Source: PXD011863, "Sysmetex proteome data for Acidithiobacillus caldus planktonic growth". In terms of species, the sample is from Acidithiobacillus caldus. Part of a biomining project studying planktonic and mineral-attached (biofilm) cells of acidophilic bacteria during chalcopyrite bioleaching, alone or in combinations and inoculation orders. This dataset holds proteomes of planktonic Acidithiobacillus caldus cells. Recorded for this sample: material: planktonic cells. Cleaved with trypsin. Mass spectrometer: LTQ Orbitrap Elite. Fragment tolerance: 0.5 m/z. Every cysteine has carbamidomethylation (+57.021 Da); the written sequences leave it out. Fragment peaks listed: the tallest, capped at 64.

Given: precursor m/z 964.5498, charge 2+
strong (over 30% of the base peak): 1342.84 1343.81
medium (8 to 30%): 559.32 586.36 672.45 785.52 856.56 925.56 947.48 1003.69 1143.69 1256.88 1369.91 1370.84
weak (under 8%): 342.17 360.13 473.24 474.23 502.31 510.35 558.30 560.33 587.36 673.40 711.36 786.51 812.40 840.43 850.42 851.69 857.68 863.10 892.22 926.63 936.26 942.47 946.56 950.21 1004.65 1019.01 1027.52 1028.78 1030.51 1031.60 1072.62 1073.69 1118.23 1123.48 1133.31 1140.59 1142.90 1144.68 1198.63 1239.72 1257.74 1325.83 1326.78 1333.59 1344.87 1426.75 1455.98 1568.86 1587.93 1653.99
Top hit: LLDMLPELFALLGNLQK
Confidence: near certain
Could also be: none
PTMs: none | Chemical formula: C90H150N20O24S | Theoretical neutral mass: 1927.0853 Da | Matched intensity: 82% | Taxon: Acidithiobacillus caldus | Observed mass: 1927.085 Da
Assigned peaks: b3 = 342.17 | b4 = 473.24 | b4 iso1 = 474.23 | y4 = 502.31 | a5 = 558.30 | y5 = 559.32 | y5 iso1 = 560.33 | b5 = 586.36 | b5 iso1 = 587.36 | y6 = 672.45 | y6 iso1 = 673.40 | y7 = 785.52 | y7 iso1 = 786.51 | b7 = 812.40 | y15^2 = 851.69 | y8 = 856.56 | y8 iso1 = 857.68 | b8 = 925.56 | b8 iso1 = 926.63 | y9 = 1003.69 | y9 iso1 = 1004.65 | b9 = 1072.62 | b10 = 1143.69 | b10 iso1 = 1144.68 | b11 = 1256.88 | b11 iso1 = 1257.74 | y12-17 = 1325.83 | y12-17 iso1 = 1326.78 | y12 = 1342.84 | y12 iso1 = 1343.81 | b12 = 1369.91 | b12 iso1 = 1370.84 | b13 = 1426.75 | y13 = 1455.98 | y14-18 = 1568.86 | b15 = 1653.99